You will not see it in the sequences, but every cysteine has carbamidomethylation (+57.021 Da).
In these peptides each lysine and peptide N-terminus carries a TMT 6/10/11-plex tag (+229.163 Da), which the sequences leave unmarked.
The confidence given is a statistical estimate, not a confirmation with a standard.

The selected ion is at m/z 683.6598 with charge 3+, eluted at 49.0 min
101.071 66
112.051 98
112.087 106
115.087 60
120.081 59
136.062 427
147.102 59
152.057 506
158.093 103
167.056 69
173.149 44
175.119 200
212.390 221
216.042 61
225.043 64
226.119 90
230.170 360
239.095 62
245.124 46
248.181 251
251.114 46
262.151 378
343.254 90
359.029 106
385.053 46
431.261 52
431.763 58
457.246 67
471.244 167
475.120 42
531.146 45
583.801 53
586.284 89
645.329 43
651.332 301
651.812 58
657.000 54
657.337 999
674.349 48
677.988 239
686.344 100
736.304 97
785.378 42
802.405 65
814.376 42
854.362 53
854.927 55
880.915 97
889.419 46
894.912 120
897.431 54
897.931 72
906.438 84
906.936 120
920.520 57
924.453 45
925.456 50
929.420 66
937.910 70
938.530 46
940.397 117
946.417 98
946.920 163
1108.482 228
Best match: LY(+79.97)AQRPAGFGCQESR
ID confidence: 0.99
Also possible: none found
PTMs: phosphorylation on Y2
Elemental formula: C82[13C]4H135N25[15N]O28PS
Calculated monoisotopic mass: 2047.9502 Da
Precursor mass error: +3.6 ppm
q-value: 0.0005
From protein: LIM domain-containing protein ajuba (AJUBA, Q96IF1)
Protein positions: 214-228
Organism: Homo sapiens
Neutral mass: 2047.958 Da
Residues whose order the peaks leave open: A3-Q4, P6-A7, G10-E13
Fragment matches:
| m/z | ion |
|---|---|
| 175.119 | y1 |
| 262.151 | y2 |
| 736.304 | y6 |
| 940.397 | y8 |
| 1108.482 | y10 |
| 343.254 | b1 |
| 586.284 | b2 |
| 785.378 | b4 |
| 471.244 | b5(2+) |
| 583.801 | b8(2+) |
| 657.337 | b9(2+) |
| 158.093 | y1-17 |
| 245.124 | y2-17 |
| 924.453 | b5-17 |
| 929.420 | b14-17(2+) |
| 677.988 | prec-17(3+) |
| 226.119 | internal PAG |
| 101.071 | imm(Q) |
| 112.087 | imm(R-17) |
| 120.081 | imm(F) |
| 216.042 | imm(Y(ph)) |
| 230.170 | cleaved tag |
| 925.456 | b5-17 isotope |

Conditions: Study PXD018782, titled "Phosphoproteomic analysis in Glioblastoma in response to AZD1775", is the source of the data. This sample is of Homo sapiens origin. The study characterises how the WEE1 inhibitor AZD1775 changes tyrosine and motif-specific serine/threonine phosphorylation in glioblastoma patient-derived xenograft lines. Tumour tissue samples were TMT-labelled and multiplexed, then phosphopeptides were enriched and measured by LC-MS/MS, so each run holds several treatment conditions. Conditions of this sample: strain: patient-derived xenograft line GBM22; material: glioblastoma xenograft tumour tissue; health: glioblastoma; method: TMT6plex labelling. Digested with trypsin. Peptides were fragmented with HCD.